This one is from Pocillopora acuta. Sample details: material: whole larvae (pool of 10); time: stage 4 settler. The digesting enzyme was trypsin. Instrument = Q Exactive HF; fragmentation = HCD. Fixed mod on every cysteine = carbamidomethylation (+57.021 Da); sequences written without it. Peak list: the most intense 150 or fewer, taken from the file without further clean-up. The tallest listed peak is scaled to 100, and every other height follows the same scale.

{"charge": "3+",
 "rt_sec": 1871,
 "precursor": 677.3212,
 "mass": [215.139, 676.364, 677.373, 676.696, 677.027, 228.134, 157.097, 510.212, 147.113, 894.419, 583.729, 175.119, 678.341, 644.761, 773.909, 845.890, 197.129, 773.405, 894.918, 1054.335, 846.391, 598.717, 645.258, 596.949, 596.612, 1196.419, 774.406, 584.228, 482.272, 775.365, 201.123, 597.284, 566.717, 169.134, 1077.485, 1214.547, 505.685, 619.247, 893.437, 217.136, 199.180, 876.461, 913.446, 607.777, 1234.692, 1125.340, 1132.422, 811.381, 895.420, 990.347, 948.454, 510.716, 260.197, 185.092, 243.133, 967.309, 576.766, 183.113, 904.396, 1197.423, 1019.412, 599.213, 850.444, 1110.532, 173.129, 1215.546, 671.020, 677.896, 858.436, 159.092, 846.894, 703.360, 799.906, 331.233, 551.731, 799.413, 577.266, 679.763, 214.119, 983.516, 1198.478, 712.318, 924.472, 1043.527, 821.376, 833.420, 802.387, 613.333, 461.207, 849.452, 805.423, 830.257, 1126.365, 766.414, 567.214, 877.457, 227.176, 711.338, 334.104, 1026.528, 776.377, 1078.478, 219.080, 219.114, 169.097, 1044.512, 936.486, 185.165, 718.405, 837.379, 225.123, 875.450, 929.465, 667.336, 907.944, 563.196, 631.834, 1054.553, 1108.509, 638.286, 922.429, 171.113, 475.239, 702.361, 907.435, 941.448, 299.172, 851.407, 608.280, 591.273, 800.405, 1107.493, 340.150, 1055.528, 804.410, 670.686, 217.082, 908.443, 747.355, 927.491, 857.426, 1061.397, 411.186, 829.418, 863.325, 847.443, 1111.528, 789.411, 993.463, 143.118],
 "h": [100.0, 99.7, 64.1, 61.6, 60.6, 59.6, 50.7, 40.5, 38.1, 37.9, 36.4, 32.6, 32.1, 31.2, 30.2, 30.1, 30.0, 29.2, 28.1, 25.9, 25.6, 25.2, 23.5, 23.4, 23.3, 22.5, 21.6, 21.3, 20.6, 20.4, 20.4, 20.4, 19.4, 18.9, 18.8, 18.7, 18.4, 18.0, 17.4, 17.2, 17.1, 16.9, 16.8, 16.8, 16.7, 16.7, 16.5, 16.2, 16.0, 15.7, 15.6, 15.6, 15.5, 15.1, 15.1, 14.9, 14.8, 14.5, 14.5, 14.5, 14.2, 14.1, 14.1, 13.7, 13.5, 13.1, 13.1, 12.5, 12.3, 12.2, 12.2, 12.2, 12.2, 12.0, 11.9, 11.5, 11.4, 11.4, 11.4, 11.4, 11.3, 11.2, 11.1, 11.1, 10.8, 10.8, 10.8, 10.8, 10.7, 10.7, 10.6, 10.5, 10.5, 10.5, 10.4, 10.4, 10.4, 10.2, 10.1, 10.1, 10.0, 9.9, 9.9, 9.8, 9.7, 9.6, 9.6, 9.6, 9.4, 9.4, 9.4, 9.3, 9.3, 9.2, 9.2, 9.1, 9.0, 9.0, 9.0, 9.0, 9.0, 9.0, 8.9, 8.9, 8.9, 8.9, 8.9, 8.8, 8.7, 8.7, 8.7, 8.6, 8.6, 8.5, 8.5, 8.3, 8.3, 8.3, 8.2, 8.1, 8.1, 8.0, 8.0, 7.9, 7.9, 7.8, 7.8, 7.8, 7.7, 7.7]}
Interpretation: EIPSEFLHEDDQCVAIK
Probability correct: 99%
Lower-ranked matches: none in contention
Modified residues: only the fixed ones
Theoretical neutral mass: 2028.9463 Da
Backbone bonds with an ion: 9 of 16
Neutral mass: 2028.942 Da
Assignments:
- 147.113: y1
- 215.139: a2
- 225.123: b2-H2O
- 243.133: b2
- 260.197: y2
- 331.233: y3
- 596.612: y15+++
- 596.949: y15+++ 13C
- 597.284: y15+++ 13C2
- 607.777: y10++
- 608.280: y10++ 13C
- 833.420: y7
- 837.379: y14-NH3++
- 845.890: y14++
- 846.391: y14++ 13C
- 846.894: y14++ 13C2
- 894.419: y15++
- 894.918: y15++ 13C
- 895.420: y15++ 13C2
- 948.454: y8
- 1077.485: y9
- 1214.547: y10
- 1215.546: y10 13C